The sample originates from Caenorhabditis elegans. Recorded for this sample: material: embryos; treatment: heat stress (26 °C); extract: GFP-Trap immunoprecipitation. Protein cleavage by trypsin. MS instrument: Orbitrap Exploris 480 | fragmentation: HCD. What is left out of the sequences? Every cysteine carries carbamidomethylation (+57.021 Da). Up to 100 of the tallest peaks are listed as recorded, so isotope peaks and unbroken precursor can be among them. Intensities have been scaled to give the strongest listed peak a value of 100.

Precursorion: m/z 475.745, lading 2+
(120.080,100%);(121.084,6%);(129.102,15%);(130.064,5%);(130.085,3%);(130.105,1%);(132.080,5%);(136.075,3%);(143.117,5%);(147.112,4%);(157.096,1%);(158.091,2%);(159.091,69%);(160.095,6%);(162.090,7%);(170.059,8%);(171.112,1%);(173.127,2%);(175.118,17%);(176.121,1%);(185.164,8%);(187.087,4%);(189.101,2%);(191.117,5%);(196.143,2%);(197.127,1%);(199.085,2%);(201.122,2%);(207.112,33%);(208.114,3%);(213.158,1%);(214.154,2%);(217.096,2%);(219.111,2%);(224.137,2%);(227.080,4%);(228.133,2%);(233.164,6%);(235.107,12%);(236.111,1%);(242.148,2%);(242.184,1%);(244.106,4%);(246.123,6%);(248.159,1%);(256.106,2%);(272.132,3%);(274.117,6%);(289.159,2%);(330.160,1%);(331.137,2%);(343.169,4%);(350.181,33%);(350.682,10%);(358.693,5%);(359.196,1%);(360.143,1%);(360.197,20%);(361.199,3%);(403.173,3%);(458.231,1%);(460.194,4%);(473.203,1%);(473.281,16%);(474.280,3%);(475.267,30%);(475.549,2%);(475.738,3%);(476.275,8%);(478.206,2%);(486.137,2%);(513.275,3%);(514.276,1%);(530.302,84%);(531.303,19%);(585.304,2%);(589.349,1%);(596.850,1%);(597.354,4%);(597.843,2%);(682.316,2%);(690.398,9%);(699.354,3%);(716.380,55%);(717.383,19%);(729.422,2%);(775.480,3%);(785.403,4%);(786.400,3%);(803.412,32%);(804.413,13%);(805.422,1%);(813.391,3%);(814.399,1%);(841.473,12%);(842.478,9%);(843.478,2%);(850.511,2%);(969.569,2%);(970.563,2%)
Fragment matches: 175.118 [y1] | 289.159 [y2] | 360.197 [y3] | 473.281 [y4] | 530.302 [y5] | 716.380 [y6] | 358.693 [y6++] | 803.412 [y7] | 235.107 [b2] | 478.206 [b4] | 158.091 [y1-NH3] | 272.132 [y2-NH3] | 343.169 [y3-NH3] | 513.275 [y5-NH3] | 699.354 [y6-NH3] | 350.181 [y6-NH3++] | 785.403 [y7-H2O] | 217.096 [b2-H2O] | 403.173 [b3-H2O] | 460.194 [b4-H2O] | 207.112 [a2] | 143.117 [int(GI-CO)] | 171.112 [int(GI)] | 242.148 [int(GIA)] | 244.106 [int(WG)] | 246.123 [int(SW-CO)] | 256.106 [int(SW-H2O)] | 274.117 [int(SW)] | 331.137 [int(SWG)] | 120.080 [immonium F] | 159.091 [immonium W] | 121.084 [immonium F isotope] | 160.095 [immonium W isotope] | 176.121 [y1 isotope] | 208.114 [a2 isotope] | 236.111 [b2 isotope] | 350.682 [y6-NH3++ isotope] | 359.196 [y6++ isotope] | 361.199 [y3 isotope] | 474.280 [y4 isotope] | 514.276 [y5-NH3 isotope] | 531.303 [y5 isotope] | 717.383 [y6 isotope] | 786.400 [y7-H2O isotope] | 804.413 [y7 isotope] | 805.422 [y7 2nd isotope]
Peptide: FSWGIANR
Certainty: 99%
Mods: none; Formula: C44H63N13O11; Calculated monoisotopic mass: 949.4770 Da; Bond coverage: 7 of 7; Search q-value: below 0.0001